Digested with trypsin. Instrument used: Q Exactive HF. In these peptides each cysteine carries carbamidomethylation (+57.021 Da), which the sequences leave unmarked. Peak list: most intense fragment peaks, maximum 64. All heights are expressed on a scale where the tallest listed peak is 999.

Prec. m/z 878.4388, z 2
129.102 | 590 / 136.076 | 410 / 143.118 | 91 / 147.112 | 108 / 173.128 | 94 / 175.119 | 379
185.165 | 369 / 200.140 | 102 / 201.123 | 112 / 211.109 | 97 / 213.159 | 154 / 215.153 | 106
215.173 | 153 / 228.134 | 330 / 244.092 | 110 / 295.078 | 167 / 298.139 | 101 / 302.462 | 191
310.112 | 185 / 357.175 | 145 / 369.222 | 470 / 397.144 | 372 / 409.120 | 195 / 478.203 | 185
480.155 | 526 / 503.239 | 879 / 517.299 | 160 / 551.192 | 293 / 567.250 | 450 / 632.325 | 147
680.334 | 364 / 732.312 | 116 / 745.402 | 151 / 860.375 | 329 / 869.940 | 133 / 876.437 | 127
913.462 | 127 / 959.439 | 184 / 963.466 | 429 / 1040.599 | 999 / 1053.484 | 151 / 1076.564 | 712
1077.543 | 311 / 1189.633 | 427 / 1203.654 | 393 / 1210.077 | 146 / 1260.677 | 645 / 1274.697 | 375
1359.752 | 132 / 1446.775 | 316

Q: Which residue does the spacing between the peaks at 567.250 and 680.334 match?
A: gap=113.084; residue=leucine or isoleucine (L/I); residue mass=113.084

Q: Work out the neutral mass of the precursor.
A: Result 1754.863 Da; calc: (m/z − 1.00728) × 2.

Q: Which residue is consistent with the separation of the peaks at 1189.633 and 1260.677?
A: Observed difference: 71.044. Matching residue: alanine (A). Residue mass: 71.037.

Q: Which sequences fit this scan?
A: DGHSVAILSGDLTVSER
Assignment confidence: probable

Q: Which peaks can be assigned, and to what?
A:
- 175.119: y1
- 310.112: b3
- 397.144: b4
- 478.203: b5-H2O
- 567.250: b6
- 680.334: b7
- 869.940: precursor-NH3^2
- 876.437: y8
- 963.466: y9
- 1076.564: y10
- 1189.633: y11
- 1260.677: y12
- 1359.752: y13
- 1446.775: y14

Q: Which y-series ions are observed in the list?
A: y1, y8, y9, y10, y11, y12, y13 and y14.

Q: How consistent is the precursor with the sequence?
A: Calculation gives m/z 878.4472, hence an error of -9.6 ppm.